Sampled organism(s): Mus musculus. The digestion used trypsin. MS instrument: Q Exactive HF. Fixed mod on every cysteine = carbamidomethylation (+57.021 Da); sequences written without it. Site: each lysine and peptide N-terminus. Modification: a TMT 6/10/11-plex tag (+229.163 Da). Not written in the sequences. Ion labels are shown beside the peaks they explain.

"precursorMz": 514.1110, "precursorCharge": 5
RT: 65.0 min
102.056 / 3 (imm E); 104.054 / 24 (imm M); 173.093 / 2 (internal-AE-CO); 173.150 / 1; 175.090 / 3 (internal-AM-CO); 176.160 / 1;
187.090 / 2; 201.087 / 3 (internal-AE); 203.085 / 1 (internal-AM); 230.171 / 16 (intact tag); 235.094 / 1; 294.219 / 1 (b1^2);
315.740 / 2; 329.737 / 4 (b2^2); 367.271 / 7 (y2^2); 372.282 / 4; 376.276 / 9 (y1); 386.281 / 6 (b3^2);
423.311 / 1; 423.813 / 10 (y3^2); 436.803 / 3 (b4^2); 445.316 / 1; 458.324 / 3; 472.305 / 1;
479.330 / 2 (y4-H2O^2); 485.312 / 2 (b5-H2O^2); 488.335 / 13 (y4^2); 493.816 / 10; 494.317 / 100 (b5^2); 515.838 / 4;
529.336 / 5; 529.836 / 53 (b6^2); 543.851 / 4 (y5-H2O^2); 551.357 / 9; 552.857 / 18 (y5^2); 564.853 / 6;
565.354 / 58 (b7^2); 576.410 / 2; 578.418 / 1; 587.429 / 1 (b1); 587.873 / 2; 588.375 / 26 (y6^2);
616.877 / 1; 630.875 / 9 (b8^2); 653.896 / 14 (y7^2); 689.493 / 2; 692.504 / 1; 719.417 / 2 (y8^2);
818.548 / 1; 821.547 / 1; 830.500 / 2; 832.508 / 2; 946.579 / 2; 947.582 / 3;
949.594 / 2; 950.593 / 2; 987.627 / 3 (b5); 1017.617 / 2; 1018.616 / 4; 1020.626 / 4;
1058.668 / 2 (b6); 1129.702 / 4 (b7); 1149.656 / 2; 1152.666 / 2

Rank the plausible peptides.
KAITDAAMMAEELKK
Confidence: near certain

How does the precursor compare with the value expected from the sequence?
The expected m/z is 514.1082, making the error +5.5 ppm.

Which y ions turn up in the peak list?
y1, y2, y3, y4, y5, y6, y7 and y8.

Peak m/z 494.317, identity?
m/z 494.317 is due to b5^2, that is, the first 5 residues (KAITD), charge 2+.

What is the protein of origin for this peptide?
Myosin-2 (Myh2, G3UW82), residues 1764 to 1778; the same sequence is also encoded elsewhere (other genes: 8).